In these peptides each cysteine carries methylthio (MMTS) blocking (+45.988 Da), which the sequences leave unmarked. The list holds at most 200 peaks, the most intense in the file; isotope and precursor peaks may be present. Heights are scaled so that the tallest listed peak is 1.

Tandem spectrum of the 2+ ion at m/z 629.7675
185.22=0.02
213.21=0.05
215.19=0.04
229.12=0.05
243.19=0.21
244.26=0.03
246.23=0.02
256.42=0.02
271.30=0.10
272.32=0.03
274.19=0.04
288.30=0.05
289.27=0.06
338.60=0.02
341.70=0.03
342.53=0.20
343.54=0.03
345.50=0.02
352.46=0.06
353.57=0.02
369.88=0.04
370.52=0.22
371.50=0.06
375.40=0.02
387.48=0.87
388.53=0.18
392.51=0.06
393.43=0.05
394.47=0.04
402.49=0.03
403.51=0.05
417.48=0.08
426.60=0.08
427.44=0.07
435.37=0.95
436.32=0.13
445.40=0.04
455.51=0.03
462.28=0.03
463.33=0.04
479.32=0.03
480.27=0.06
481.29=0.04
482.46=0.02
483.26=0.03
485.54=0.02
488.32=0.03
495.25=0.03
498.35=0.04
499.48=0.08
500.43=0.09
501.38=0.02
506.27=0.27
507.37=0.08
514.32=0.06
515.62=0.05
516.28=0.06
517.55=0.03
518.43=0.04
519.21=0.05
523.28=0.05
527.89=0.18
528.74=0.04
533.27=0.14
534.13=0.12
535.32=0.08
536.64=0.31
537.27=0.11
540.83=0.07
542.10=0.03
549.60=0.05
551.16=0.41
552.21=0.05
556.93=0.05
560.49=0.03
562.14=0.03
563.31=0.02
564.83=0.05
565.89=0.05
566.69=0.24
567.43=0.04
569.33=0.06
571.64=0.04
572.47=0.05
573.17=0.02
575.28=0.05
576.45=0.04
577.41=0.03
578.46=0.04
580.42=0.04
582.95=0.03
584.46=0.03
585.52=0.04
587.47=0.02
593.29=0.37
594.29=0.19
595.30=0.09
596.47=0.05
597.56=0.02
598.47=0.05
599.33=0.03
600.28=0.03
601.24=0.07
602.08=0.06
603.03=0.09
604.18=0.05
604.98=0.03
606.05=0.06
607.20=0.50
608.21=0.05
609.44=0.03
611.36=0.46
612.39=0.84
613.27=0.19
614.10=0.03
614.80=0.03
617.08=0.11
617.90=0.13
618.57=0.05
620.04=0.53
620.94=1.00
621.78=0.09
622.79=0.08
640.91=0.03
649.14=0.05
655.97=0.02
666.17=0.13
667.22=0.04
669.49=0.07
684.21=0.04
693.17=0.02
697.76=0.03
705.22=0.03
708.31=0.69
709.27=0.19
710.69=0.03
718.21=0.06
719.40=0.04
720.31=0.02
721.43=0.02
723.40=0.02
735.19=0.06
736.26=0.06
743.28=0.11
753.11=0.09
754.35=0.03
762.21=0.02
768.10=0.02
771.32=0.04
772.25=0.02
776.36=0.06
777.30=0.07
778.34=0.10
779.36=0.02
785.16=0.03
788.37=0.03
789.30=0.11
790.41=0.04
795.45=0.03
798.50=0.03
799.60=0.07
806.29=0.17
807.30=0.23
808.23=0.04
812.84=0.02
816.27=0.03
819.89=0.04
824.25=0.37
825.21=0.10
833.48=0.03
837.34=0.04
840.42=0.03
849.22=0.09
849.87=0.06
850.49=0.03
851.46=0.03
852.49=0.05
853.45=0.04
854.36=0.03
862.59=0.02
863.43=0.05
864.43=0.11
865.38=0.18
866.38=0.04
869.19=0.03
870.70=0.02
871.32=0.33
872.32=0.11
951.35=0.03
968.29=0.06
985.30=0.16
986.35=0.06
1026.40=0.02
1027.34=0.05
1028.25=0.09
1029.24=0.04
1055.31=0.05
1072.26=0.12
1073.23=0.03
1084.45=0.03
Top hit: DASNYDSAPYR
Match confidence: 99%
Bond coverage: 8 of 10 | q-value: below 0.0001 | Protein match: non-specific serine/threonine protein kinase (BEMITA_LOCUS13833, A0A9P0AP93) | Position in protein: 7508-7518 | Precursor neutral mass: 1257.520 Da | Order taken from the database: D1-A2, P9-Y10
Explained peaks: 435.37 is y3+, 506.27 is y4+, 507.37 is y4+ isotope, 533.27 is b5-H2O+, 536.64 is y9++, 551.16 is b5+, 552.21 is b5+ isotope, 575.28 is y5-H2O+, 593.29 is y5+, 594.29 is y5+ isotope, 620.94 is precursor-H2O++, 666.17 is b6+, 667.22 is b6+ isotope, 708.31 is y6+, 709.27 is y6+ isotope, 736.26 is b7-NH3+, 753.11 is b7+, 806.29 is b8-H2O+, 807.30 is b8-NH3+, 808.23 is b8-NH3+ isotope, 824.25 is b8+, 825.21 is b8+ isotope, 871.32 is y7+, 872.32 is y7+ isotope, 985.30 is y8+, 986.35 is y8+ isotope, 1084.45 is b10+

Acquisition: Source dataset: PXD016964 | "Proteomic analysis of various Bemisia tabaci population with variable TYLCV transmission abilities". Taxon: Bemisia tabaci. Whole-body proteomes of nine laboratory-reared whitefly populations from two cryptic species (MEAM1 and MED) differing in their ability to transmit Tomato yellow leaf curl virus were compared. The aim was to find insect and bacterial symbiont proteins associated with efficient virus transmission, with three biological and three technical replicates per population. Recorded for this sample: material: whole adult insects; medium: cotton seedlings. Protease: trypsin. The peptides were measured on LTQ Orbitrap Velos. Fragment tolerance: 0.5 m/z.